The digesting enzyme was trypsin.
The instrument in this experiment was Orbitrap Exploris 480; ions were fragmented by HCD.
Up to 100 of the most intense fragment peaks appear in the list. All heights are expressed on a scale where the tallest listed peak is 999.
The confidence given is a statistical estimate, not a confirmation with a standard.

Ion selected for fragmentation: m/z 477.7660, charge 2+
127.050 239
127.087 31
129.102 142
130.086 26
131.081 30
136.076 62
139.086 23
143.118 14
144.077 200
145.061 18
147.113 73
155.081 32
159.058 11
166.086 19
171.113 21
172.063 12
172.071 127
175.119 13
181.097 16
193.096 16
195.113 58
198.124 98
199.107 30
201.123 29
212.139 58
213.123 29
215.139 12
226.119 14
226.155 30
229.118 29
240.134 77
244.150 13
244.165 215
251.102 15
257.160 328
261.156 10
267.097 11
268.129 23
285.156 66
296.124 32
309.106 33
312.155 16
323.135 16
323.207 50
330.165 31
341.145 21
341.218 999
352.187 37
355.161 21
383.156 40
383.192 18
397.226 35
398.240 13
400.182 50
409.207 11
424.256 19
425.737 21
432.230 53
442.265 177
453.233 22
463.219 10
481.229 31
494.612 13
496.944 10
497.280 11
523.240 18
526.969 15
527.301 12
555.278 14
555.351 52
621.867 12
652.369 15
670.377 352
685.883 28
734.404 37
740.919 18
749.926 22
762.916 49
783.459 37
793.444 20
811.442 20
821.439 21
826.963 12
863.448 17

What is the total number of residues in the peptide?
Its length is 8 residues.

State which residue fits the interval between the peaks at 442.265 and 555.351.
A gap of 113.086 fits leucine or isoleucine (L/I), residue mass 113.084.

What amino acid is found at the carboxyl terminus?
That is lysine (K).

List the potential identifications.
[+57.0215]-NLDITPPK
Confidence in the match: probable
Runners-up: none found

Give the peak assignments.
129.102 y1-H2O
130.086 y1-NH3
144.077 a1
147.113 y1
171.113 TP-CO internal
172.071 b1
181.097 TP-H2O internal
195.113 PP internal
199.107 TP internal
201.123 LD-CO internal
213.123 y4-NH3++
215.139 IT internal
226.155 y2-H2O
229.118 LD internal
244.165 y2
257.160 a2
268.129 b2-NH3
285.156 b2
312.155 DIT-H2O internal
323.207 y3-H2O
330.165 DIT internal
341.218 y3
383.156 b3-NH3
400.182 b3
424.256 y4-H2O
442.265 y4
555.351 y5
652.369 y6-H2O
670.377 y6
783.459 y7

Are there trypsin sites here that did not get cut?
The peptide contains none.

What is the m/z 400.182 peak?
Peak at m/z 400.182, assigned b3: the first 3 residues (NLD), charge 1+.

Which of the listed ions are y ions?
y1, y2, y3, y4, y5, y6 and y7.